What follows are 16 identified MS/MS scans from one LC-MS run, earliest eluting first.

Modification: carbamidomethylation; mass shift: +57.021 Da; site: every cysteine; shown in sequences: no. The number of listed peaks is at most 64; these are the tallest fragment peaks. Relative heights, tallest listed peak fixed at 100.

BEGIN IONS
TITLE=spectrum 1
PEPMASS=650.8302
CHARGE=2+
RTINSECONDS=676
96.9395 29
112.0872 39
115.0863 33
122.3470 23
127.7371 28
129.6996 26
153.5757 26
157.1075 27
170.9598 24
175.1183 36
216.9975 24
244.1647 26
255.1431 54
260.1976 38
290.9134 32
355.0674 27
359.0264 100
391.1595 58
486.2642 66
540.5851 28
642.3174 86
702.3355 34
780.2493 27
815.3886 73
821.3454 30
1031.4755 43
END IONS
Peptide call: RITDSEQQAPR, very likely
Theoretical neutral mass: 1299.6531 Da; Matched intensity: 44%
Explained peaks:
642.3174: precursor-NH3(2+)
815.3886: y7
486.2642: b4
255.1431: y2-NH3
1031.4755: y9
112.0872: R-NH3 immonium
175.1183: y1
702.3355: b6
157.1075: y1-H2O

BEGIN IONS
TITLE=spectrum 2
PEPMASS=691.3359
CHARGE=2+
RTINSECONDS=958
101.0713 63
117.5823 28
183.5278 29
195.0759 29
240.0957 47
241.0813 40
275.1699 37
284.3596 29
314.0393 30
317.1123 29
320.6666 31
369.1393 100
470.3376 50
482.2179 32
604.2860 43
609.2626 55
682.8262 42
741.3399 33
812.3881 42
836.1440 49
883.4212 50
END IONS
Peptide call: QEQLAAHAEEAGK, very likely
Theoretical neutral mass: 1380.6634 Da; Matched intensity: 60%
Explained peaks:
369.1393: b3-NH3
101.0713: a1
883.4212: y9
240.0957: b2-H2O
604.2860: y6
812.3881: y8
682.8262: precursor-NH3(2+)
241.0813: b2-NH3
275.1699: y3
741.3399: y7
482.2179: b4-NH3

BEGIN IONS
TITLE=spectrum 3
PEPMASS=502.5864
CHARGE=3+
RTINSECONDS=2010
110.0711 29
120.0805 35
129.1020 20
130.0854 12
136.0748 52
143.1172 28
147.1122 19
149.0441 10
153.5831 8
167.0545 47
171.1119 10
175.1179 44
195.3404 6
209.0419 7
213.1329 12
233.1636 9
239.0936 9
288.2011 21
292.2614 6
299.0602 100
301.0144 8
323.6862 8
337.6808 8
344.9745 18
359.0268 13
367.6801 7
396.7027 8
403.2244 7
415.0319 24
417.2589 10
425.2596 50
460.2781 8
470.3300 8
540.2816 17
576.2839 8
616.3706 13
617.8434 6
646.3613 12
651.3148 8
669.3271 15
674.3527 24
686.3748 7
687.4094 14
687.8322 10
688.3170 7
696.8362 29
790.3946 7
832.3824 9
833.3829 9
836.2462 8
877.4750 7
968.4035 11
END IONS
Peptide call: LFRQEYEDHIR, near certain
Theoretical neutral mass: 1504.7423 Da; Matched intensity: 47%
Explained peaks:
136.0748: Y immonium
425.2596: y3
175.1179: y1
120.0805: F immonium
696.8362: y10(2+)
110.0711: H immonium
674.3527: b5
288.2011: y2
540.2816: y4
669.3271: y5
213.1329: y3(2+)
646.3613: a5
417.2589: b3
687.8322: y10-H2O(2+)
233.1636: a2
833.3829: y6+i
832.3824: y6
337.6808: b5(2+)
651.3148: y5-H2O
688.3170: y10-NH3(2+)

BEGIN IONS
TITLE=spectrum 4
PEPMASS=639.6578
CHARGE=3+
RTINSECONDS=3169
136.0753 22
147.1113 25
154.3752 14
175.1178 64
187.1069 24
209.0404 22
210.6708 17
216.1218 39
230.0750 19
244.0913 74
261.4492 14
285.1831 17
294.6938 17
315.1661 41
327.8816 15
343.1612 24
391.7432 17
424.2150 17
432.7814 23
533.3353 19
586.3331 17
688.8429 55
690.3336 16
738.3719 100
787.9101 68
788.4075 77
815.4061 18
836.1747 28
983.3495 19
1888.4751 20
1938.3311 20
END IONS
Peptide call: AGDVVVIRYEGPSGGPGMR, very likely
Theoretical neutral mass: 1915.9574 Da; Matched intensity: 56%
Explained peaks:
738.3719: y14(2+)
788.4075: y15(2+)+i
244.0913: b3
787.9101: y15(2+)
175.1178: y1
688.8429: y13(2+)
315.1661: a4
343.1612: b4
136.0753: Y immonium
424.2150: b5-H2O

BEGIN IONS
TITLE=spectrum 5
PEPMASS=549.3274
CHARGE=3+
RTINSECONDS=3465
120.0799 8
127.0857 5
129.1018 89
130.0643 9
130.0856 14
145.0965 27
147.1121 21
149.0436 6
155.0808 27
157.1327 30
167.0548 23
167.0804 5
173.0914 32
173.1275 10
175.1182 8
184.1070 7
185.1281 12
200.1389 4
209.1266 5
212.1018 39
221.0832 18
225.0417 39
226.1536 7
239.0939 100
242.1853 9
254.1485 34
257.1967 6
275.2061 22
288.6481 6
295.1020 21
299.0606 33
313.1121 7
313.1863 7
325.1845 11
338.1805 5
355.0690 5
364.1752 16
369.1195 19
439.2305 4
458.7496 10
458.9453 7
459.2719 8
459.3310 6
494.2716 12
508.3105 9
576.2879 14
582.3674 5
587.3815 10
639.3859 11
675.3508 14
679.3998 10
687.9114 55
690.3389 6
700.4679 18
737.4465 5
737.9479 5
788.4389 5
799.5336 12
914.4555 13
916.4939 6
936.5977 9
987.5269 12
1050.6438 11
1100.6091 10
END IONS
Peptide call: ATVPNINHVLQALKK, near certain
Theoretical neutral mass: 1644.9675 Da; Matched intensity: 47%
Explained peaks:
129.1018: y1-H2O
687.9114: y12(2+)
254.1485: b3-H2O
173.0914: b2
145.0965: a2
155.0808: b2-H2O
275.2061: y2
147.1121: y1
700.4679: y6
130.0856: y1-NH3
675.3508: internal PNINHV
576.2879: internal PNINH
799.5336: y7
639.3859: y11(2+)
325.1845: internal PNI
1050.6438: y9
679.3998: y12-NH3(2+)
587.3815: y5
936.5977: y8
313.1863: internal LQA
458.9453: y12(3+)
459.3310: y4
257.1967: y2-H2O
737.9479: y13(2+)+i
737.4465: y13(2+)
582.3674: y10(2+)
439.2305: internal PNIN

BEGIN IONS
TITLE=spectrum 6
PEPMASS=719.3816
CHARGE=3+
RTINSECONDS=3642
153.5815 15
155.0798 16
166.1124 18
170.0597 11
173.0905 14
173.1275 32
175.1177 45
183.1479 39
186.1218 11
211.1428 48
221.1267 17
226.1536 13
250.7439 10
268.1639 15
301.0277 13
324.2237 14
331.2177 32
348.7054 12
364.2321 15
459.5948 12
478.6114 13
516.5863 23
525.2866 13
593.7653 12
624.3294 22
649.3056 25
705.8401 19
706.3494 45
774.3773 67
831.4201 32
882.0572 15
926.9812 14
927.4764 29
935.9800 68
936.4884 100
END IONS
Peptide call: ATLPLLHLLQHCSEPDRR, very likely
Theoretical neutral mass: 2155.1320 Da; Matched intensity: 66%
Explained peaks:
936.4884: y15(2+)+i
935.9800: y15(2+)
774.3773: y12(2+)
211.1428: internal LP
175.1177: y1
183.1479: internal LP-CO
331.2177: y2
927.4764: y15-NH3(2+)
649.3056: y10(2+)
705.8401: y11(2+)
166.1124: y2(2+)
155.0798: b2-H2O
268.1639: b3-H2O
364.2321: internal LLH
926.9812: y15-H2O(2+)
173.0905: b2
324.2237: internal LPL
525.2866: y4-H2O

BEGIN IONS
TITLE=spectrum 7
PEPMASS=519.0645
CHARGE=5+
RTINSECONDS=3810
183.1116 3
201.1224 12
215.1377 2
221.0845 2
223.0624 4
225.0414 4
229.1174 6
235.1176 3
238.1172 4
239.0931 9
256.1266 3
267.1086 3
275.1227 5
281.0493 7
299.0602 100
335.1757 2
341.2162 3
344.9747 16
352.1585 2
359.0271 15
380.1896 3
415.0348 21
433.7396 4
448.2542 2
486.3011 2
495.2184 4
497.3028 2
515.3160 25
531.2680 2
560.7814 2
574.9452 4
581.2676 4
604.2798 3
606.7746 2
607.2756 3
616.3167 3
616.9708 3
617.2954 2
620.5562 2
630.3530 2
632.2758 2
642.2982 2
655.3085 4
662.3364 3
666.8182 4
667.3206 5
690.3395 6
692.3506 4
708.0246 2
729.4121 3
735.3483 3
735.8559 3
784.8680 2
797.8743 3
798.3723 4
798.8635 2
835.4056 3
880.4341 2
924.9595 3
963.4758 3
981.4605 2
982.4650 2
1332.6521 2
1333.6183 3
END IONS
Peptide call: LDLEHHPDRPDWLTHVDPGTIK, very likely
Theoretical neutral mass: 2590.2928 Da; Matched intensity: 15%
Explained peaks:
515.3160: y5
201.1224: a2
229.1174: b2
433.7396: y8(2+)
616.3167: y16(3+)
729.4121: y7
497.3028: y5-H2O

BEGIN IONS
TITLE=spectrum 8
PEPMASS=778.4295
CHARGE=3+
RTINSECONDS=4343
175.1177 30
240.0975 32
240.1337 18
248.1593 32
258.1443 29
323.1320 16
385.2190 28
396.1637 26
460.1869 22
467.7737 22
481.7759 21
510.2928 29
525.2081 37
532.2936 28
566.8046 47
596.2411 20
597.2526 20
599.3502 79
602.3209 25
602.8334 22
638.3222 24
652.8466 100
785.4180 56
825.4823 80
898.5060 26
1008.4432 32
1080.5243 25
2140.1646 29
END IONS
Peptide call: RIDVILDHTSATLLGEPGGLQK, very likely
Theoretical neutral mass: 2332.2751 Da; Matched intensity: 54%
Explained peaks:
652.8466: b12-H2O(2+)
825.4823: b7
599.3502: y6
785.4180: y8
566.8046: b10-H2O(2+)
258.1443: y2-NH3
532.2936: b9(2+)
385.2190: b3
898.5060: y9
602.3209: b11-H2O(2+)
481.7759: b8(2+)

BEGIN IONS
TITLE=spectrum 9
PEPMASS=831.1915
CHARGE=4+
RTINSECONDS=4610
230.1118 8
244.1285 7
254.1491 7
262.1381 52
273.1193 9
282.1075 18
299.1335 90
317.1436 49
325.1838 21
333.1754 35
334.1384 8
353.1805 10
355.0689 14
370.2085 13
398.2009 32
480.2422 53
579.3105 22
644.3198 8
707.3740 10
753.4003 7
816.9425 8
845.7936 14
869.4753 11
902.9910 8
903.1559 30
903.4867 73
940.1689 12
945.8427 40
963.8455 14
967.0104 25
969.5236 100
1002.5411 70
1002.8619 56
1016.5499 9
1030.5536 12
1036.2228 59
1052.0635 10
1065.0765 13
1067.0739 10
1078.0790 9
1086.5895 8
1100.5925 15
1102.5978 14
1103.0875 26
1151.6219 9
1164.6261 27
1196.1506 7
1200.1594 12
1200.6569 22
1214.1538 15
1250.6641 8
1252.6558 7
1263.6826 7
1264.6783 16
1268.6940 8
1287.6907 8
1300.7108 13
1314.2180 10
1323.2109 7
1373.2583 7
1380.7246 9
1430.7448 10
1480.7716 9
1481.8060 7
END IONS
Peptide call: SQTVAQTAPGARPPIRPLTEFEAPVQVFADK, very likely
Theoretical neutral mass: 3320.7517 Da; Matched intensity: 59%
Explained peaks:
969.5236: y27(3+)
299.1335: b3-H2O
903.4867: y8
1002.5411: y28(3+)
1036.2228: y29(3+)
480.2422: y4
262.1381: y2
317.1436: b3
945.8427: y26(3+)
333.1754: y3
398.2009: b4-H2O
903.1559: y25(3+)
579.3105: y5
325.1838: internal PVQ
845.7936: y23(3+)
869.4753: y24(3+)
707.3740: y6
230.1118: internal QT
334.1384: internal FAD
244.1285: y2-H2O

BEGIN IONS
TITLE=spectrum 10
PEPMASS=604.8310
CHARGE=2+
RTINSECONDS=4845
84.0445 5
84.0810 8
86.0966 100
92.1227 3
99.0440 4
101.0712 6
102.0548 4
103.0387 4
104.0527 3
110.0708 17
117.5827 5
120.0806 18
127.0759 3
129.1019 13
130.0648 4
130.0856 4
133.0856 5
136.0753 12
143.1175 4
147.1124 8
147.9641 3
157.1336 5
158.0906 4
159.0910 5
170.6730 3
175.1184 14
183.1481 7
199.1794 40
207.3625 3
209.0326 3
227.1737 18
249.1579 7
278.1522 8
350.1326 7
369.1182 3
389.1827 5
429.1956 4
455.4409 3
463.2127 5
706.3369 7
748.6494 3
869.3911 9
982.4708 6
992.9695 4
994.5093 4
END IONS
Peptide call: LLIYDALEMK, near certain
Theoretical neutral mass: 1207.6522 Da; Matched intensity: 64%
Explained peaks:
86.0966: L/I immonium
199.1794: a2
227.1737: b2
129.1019: y1-H2O
136.0753: Y immonium
869.3911: y7
84.0810: K-NH3 immonium
278.1522: y2
147.1124: y1
706.3369: y6
350.1326: internal YDA
982.4708: y8
463.2127: internal IYDA
84.0445: E-H2O immonium
389.1827: y3-H2O
102.0548: E immonium
429.1956: internal DALE
130.0856: y1-NH3
104.0527: M immonium

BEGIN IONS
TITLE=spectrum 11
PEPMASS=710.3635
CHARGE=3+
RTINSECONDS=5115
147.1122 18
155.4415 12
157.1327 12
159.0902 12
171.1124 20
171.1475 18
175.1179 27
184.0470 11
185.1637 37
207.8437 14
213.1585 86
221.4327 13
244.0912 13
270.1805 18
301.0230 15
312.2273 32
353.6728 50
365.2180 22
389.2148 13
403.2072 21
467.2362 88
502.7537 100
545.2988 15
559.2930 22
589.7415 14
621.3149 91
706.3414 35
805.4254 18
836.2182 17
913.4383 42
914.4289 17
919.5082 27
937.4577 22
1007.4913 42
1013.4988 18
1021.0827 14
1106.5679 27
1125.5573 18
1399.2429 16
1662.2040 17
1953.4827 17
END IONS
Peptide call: RPWEHVQALVGAAYGEFAK, very likely
Theoretical neutral mass: 2128.0854 Da; Matched intensity: 37%
Explained peaks:
502.7537: b8(2+)
467.2362: b7(2+)
353.6728: b5(2+)
913.4383: y9
706.3414: b5
559.2930: b9(2+)
365.2180: y3
403.2072: b6(2+)
147.1122: y1
270.1805: internal LVG
159.0902: W immonium
Likely co-fragmented peptide: VLVVAISDPFMAR, charge 2, m/z 709.39; its peaks: y1 175.1179, b2 213.1585, b3 312.2273, y5 621.3149, y9 1007.4913, y10 1106.5679

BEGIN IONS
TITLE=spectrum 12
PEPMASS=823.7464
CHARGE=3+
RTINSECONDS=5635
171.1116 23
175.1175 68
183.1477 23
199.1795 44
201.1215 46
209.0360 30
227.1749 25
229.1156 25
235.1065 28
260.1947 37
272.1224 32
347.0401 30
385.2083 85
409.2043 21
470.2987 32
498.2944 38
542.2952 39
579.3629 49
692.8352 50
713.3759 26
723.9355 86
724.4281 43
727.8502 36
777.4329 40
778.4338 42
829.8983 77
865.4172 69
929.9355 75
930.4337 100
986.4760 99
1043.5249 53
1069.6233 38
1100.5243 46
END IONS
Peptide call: LGVDIIEAGFAYSSPGDFEAVRR, very likely
Theoretical neutral mass: 2468.2336 Da; Matched intensity: 63%
Explained peaks:
930.4337: y17(2+)+i
986.4760: y18(2+)
385.2083: b4
829.8983: y15(2+)
929.9355: y17(2+)
865.4172: y16(2+)
175.1175: y1
1100.5243: y20(2+)
201.1215: internal DI-CO
199.1795: internal II-CO
777.4329: y6
498.2944: b5
727.8502: y13(2+)
470.2987: a5
272.1224: internal GVD
235.1065: internal AY
227.1749: internal II
229.1156: internal DI
171.1116: b2

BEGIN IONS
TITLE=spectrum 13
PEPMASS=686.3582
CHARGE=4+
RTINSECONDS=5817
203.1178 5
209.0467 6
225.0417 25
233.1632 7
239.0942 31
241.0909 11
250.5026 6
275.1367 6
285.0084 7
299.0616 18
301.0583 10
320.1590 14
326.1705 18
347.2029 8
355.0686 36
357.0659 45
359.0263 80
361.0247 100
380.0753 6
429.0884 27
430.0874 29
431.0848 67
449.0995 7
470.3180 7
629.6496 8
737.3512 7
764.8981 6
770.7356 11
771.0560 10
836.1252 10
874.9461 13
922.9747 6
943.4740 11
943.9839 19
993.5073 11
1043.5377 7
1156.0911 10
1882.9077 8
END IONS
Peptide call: TAFIPLDVHGYMRPITALFHDATR, very likely
Theoretical neutral mass: 2741.4112 Da; Matched intensity: 11%
Explained peaks:
943.9839: y16(2+)+i
320.1590: b3
874.9461: y15(2+)
943.4740: y16(2+)
770.7356: y20(3+)
347.2029: y3
764.8981: y13(2+)

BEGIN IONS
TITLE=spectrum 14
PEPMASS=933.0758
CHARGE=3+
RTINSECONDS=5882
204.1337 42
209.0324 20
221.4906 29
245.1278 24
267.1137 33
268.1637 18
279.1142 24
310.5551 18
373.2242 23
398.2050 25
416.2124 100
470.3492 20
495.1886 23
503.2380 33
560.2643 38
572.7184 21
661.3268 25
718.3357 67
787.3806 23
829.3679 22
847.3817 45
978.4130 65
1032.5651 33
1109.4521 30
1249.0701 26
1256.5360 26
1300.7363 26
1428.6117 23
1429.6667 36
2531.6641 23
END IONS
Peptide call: KYVTAWMDSMGTGIFMMEGTGSPDGK, very likely
Theoretical neutral mass: 2796.2267 Da; Matched intensity: 61%
Explained peaks:
416.2124: y4
718.3357: y8
978.4130: y10
847.3817: y9
204.1337: y2
560.2643: y6
503.2380: y5
1109.4521: y11
1256.5360: y12
661.3268: y7
398.2050: y4-H2O
279.1142: internal FM
373.2242: b3-H2O
1428.6117: b13
829.3679: y9-H2O

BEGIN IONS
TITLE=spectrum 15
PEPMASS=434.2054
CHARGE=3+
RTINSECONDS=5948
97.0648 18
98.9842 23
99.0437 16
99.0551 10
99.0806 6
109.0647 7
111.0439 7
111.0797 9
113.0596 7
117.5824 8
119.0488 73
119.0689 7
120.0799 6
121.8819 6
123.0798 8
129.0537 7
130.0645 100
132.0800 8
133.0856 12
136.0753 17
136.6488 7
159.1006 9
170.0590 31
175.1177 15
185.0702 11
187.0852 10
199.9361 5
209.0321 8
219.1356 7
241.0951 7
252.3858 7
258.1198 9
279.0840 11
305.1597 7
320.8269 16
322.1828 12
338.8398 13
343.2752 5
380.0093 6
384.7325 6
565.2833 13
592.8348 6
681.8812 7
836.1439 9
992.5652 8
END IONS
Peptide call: AWDSYLGWFR, very likely
Theoretical neutral mass: 1299.6037 Da; Matched intensity: 13%
Explained peaks:
136.0753: Y immonium
175.1177: y1
565.2833: y4
322.1828: y2
258.1198: b2
305.1597: y2-NH3
120.0799: F immonium

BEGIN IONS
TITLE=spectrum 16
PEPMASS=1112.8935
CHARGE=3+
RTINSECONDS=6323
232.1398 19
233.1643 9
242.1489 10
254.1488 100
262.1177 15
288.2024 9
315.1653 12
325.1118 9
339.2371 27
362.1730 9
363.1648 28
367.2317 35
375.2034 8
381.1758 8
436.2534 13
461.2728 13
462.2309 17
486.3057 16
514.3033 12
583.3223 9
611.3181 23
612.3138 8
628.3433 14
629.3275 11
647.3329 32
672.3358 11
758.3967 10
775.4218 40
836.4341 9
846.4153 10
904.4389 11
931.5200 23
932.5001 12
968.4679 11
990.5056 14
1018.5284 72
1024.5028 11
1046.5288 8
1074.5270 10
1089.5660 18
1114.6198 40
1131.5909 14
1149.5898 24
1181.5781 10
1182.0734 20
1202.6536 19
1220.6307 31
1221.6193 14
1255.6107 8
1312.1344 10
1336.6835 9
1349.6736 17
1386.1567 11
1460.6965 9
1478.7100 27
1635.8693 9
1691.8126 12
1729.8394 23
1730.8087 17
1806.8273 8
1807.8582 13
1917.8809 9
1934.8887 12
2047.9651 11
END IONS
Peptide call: SIPGVIFNFSQVIQDNVEEAMSGVKGENSIK, very likely
Theoretical neutral mass: 3335.6708 Da; Matched intensity: 55%
Explained peaks:
254.1488: internal PGV
775.4218: y7
367.2317: internal IPGV
647.3329: y6
1220.6307: y12
363.1648: internal FSQ
1478.7100: y14
1149.5898: y11
931.5200: y9
1182.0734: y22(2+)+i
462.2309: internal FSQV
1349.6736: y13
1131.5909: y11-H2O
628.3433: internal PGVIFN
436.2534: b5-H2O
461.2728: y4
514.3033: internal PGVIF
1691.8126: y16
1934.8887: y18
315.1653: y6-H2O(2+)
2047.9651: y19
1024.5028: y19(2+)
629.3275: y6-H2O
1181.5781: y22(2+)
1312.1344: y24(2+)
846.4153: y16(2+)
758.3967: y7-NH3
1460.6965: y14-H2O
1917.8809: y18-NH3
1336.6835: b25-H2O(2+)
375.2034: internal IFN
1806.8273: y17

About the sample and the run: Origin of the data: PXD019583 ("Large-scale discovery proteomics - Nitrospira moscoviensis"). Organism(s): Nitrospira moscoviensis. The sample: run type: fraction series; strain: M-1; genome: NZ_CP011801.1; material: cells; medium: NOB mineral salts medium with nitrite; setting: membrane bioreactor, steady state; extract: soluble protein fraction, high pH reversed-phase fractionated; fraction: high pH fraction 8. The proteins were cleaved with trypsin. Acquired on Q Exactive.